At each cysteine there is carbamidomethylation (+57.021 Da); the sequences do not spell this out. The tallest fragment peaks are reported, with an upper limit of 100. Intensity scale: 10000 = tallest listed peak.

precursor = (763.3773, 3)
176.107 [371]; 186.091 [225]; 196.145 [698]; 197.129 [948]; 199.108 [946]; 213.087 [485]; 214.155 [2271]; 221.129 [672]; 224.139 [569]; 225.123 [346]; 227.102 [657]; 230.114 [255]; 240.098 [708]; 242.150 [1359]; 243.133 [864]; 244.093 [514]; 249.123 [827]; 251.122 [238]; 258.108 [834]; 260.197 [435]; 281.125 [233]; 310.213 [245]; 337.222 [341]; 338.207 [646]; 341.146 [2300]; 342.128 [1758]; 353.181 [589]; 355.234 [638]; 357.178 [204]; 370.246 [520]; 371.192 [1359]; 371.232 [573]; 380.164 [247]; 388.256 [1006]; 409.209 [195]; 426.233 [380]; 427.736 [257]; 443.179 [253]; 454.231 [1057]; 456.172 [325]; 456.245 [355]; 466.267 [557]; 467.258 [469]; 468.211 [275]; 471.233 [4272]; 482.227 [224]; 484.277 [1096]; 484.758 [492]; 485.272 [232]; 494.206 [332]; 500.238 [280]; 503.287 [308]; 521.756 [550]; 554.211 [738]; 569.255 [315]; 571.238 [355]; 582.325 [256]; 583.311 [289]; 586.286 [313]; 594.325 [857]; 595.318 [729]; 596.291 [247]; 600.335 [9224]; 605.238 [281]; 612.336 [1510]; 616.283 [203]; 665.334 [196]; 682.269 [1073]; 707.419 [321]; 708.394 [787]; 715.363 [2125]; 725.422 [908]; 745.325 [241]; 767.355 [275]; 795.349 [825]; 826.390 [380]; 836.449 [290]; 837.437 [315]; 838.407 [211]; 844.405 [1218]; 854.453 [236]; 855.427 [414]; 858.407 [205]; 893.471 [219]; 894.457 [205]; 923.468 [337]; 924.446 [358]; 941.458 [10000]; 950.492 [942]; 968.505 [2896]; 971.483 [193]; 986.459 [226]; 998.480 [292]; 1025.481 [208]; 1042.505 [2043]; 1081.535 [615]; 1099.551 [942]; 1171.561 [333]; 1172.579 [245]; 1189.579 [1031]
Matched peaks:
| m/z | ion |
|---|---|
| 260.197 | y2 +LK |
| 388.256 | y3 +Q |
| 503.287 | y4 +D |
| 600.335 | y5 +P |
| 715.363 | y6 +D |
| 844.405 | y7 +E |
| 941.458 | y8 +P |
| 471.233 | y8(2+) |
| 1042.505 | y9 +T |
| 521.756 | y9(2+) |
| 1189.579 | y10 +F |
| 242.150 | b2 +QI |
| 355.234 | b3 +I |
| 484.277 | b4 +E |
| 612.336 | b5 +Q |
| 725.422 | b6 +I |
| 968.505 | b9 +EGG |
| 1099.551 | b10 +M |
| 370.246 | y3-H2O |
| 371.232 | y3-NH3 |
| 485.272 | y4-H2O |
| 582.325 | y5-H2O |
| 583.311 | y5-NH3 |
| 826.390 | y7-H2O |
| 1025.481 | y9-NH3 |
| 1171.561 | y10-H2O |
| 586.286 | y10-H2O(2+) |
| 224.139 | b2-H2O |
| 225.123 | b2-NH3 |
| 337.222 | b3-H2O |
| 338.207 | b3-NH3 |
| 466.267 | b4-H2O |
| 594.325 | b5-H2O |
| 708.394 | b6-NH3 |
| 836.449 | b7-H2O |
| 837.437 | b7-NH3 |
| 893.471 | b8-H2O |
| 894.457 | b8-NH3 |
| 950.492 | b9-H2O |
| 1081.535 | b10-H2O |
| 214.155 | a2 |
| 199.108 | TP internal |
| 213.087 | DP internal |
| 221.129 | FT-CO internal |
| 227.102 | PE internal |
| 230.114 | EQ-CO internal |
| 240.098 | EQ-H2O internal |
| 243.133 | IE internal |
| 244.093 | DQ internal |
| 249.123 | FT internal |
| 258.108 | EQ internal |
| 341.146 | PDQ internal |
| 342.128 | PED internal |
| 353.181 | IEQ-H2O internal |
| 357.178 | DQL internal |
| 371.192 | IEQ internal |
| 380.164 | MFT internal |
| 443.179 | TPED internal |
| 454.231 | PDQL internal |
| 456.172 | DPDQ internal |
| 500.238 | EQIE internal |
| 554.211 | PEDPD internal |
| 682.269 | PEDPDQ internal |
Leading candidate: QIIEQIEGGMFTPEDPDQLK
Match probability: 99%
Mods: none
Molecular formula: C100H158N24O35S
Theoretical neutral mass: 2287.1042 Da
Mass error: +2.6 ppm
Neutral mass: 2287.110 Da
Residues whose order the peaks leave open: Q1-I2, E7-G9, L19-K20

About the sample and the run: Digestion protease: trypsin. Acquired with HCD fragmentation.